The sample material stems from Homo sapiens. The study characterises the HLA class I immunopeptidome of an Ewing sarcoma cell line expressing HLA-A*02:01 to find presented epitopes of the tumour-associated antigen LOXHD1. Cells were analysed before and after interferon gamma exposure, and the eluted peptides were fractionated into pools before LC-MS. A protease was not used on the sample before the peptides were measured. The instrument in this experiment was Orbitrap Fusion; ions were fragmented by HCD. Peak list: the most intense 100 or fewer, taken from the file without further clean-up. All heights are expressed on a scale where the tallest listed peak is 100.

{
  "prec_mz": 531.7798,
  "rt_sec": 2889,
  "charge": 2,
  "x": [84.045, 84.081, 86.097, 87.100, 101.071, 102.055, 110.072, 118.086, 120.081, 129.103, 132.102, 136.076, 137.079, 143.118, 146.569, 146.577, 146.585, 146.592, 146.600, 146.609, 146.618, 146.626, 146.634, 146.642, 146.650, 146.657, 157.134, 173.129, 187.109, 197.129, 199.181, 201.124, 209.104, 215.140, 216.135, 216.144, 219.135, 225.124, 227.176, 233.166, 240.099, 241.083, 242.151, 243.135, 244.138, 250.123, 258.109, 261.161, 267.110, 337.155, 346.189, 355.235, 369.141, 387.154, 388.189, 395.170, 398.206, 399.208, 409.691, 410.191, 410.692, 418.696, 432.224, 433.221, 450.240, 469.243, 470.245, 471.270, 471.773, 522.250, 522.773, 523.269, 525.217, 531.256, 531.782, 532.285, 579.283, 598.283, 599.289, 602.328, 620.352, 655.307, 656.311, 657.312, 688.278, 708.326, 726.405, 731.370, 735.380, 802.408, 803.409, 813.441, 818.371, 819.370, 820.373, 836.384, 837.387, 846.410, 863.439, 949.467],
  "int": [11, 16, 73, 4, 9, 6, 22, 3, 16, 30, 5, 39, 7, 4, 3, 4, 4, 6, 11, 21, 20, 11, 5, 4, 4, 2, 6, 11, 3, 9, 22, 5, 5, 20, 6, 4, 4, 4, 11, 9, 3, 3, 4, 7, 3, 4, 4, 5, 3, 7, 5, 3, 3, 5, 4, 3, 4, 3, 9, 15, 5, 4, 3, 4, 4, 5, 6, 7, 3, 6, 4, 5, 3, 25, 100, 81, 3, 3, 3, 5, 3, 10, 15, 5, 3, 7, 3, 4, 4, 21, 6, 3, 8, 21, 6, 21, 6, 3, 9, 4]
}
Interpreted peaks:
ion	m/z
y2 +KC	250.123
y3 +S	337.155
y4 +I	450.240
y5 +E	579.283
y6 +E	708.326
y7 +Q	836.384
y7 2+	418.696
y8 +L	949.467
b2 +LL	227.176
b3 +Q	355.235
b6 +EEI	726.405
b7 +S	813.441
b8 2+ +K	471.270
y7-H2O	818.371
y7-H2O 2+	409.691
a2	199.181
precursor-H2O 2+	522.773
precursor-NH3 2+	523.269
precursor 2+	531.782
int. QEE-H2O	369.141
int. QEE	387.154
E-H2O immonium	84.045
K-NH3 immonium	84.081
L/I immonium	86.097
Q immonium	101.071
E immonium	102.055
L/I immonium 13C	87.100
b8 2+ 13C	471.773
precursor 2+ 13C	532.285
y7 13C	837.387
Ranking: {"LLQEEISKC": 0.99}
Mods: none
Calculated mass: 1061.5427 Da
Bond coverage: 8 of 8
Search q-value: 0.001
Source protein: Caspase-8 (CASP8, Q14790)
Species: Homo sapiens
Order taken from the database: none
Likely also present: ELYGEAHEL (2+), giving y1 132.102, b2 243.135, y3 398.206, y4 469.243, y5 598.283, y6 655.307